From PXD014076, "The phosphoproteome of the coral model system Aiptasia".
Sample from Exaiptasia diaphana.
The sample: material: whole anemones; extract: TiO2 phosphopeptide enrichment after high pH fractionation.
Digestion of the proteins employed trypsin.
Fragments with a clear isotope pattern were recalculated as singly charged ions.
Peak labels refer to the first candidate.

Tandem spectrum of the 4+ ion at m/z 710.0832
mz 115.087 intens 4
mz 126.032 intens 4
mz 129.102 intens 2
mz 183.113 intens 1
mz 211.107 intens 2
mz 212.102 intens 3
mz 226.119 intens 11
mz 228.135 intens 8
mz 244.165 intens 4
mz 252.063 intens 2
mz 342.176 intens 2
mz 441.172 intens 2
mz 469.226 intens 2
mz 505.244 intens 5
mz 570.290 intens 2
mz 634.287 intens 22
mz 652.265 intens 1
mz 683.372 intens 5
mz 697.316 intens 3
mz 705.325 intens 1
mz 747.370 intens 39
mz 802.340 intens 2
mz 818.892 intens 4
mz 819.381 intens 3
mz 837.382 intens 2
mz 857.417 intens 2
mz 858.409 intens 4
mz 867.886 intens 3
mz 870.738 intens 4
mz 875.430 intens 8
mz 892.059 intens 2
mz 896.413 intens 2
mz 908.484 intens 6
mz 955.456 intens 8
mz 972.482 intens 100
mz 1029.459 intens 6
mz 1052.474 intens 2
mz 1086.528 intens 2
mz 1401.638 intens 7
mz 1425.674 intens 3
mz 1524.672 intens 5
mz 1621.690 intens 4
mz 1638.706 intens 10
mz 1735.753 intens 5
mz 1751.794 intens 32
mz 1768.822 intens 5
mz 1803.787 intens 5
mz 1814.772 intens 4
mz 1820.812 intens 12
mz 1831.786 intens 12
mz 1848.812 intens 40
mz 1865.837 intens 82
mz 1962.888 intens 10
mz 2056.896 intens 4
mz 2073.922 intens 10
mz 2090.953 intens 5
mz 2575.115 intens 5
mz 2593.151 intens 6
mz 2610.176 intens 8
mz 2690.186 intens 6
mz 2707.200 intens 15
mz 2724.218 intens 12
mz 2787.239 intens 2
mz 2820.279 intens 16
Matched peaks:
129.102 → y1-H2O
211.107 → b2-NH3
212.102 → PN internal
226.119 → PQ internal
228.135 → b2
244.165 → y2
342.176 → b3
441.172 → NPND internal
505.244 → y4
570.290 → y5-CH4SO
634.287 → y5
652.265 → PNPNDN internal
683.372 → y6-CH4SO
747.370 → y6
818.892 → b15²⁺
857.417 → y7-H2O
858.409 → y7-NH3
867.886 → b16-NH3²⁺
870.738 → y23³⁺
875.430 → y7
908.484 → y8-CH4SO
955.456 → y8-NH3
972.482 → y8
1029.459 → b9
1086.528 → y9
1425.674 → b13
1751.794 → b16
1848.812 → b17-NH3
1865.837 → b17
1962.888 → b18
2073.922 → b19-NH3
2090.953 → b19
2593.151 → y23-NH3
2610.176 → y23
2707.200 → y24-NH3
2724.218 → y24
Top hit: INNTDKNNN(deam)GKPNPNDNPQLEM(ox)NPK
P(correct): 0.80
Next best: INNTDKN(deam)NNGKPNPNDNPQLEM(ox)NPK - 0.10; INNTDKNN(deam)NGKPNPNDNPQLEM(ox)NPK - 0.05